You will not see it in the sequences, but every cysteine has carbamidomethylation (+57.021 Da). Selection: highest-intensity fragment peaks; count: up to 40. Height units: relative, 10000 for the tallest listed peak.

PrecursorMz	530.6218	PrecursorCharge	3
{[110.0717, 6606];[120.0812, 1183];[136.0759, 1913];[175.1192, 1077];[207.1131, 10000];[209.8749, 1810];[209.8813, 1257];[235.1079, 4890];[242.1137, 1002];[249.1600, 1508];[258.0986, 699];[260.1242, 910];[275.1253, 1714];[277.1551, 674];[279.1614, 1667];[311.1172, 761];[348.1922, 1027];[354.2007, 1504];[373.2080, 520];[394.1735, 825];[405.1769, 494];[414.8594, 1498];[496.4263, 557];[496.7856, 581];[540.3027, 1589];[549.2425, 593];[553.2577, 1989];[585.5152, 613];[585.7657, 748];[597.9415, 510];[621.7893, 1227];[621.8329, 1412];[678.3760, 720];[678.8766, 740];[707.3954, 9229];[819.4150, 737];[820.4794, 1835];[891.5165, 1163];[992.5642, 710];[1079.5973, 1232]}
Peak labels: 175.1192 y1 | 707.3954 y6 | 354.2007 y6²⁺ | 820.4794 y7 | 891.5165 y8 | 992.5642 y9 | 496.7856 y9²⁺ | 1079.5973 y10 | 540.3027 y10²⁺ | 621.8329 y11²⁺ | 678.3760 y12²⁺ | 235.1079 b2 | 348.1922 b3 | 207.1131 a2 | 242.1137 internal-STA-H2O | 249.1600 internal-LY-CO | 260.1242 internal-STA | 277.1551 internal-LY | 373.2080 internal-STAL | 110.0717 imm. H | 120.0812 imm. F | 136.0759 imm. Y | 678.8766 y12²⁺ iso1
Proposed peptide: SFLYSTALPNHAIR
Est. probability: 0.99
PTMs: none
Molecular formula: C73H112N20O20
Theoretical neutral mass: 1588.8362 Da
Mass error: +4.6 ppm
Bond coverage: 8 of 13

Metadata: Organism(s): Homo sapiens. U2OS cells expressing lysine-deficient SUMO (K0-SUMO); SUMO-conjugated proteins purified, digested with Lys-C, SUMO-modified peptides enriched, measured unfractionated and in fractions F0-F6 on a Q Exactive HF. Sample conditions: strain: U2OS; material: cells; extract: SUMO-modified peptides enriched; method: Q Exactive HF, fractionated; fraction: fraction 6. The technique used to fragment the peptides was HCD.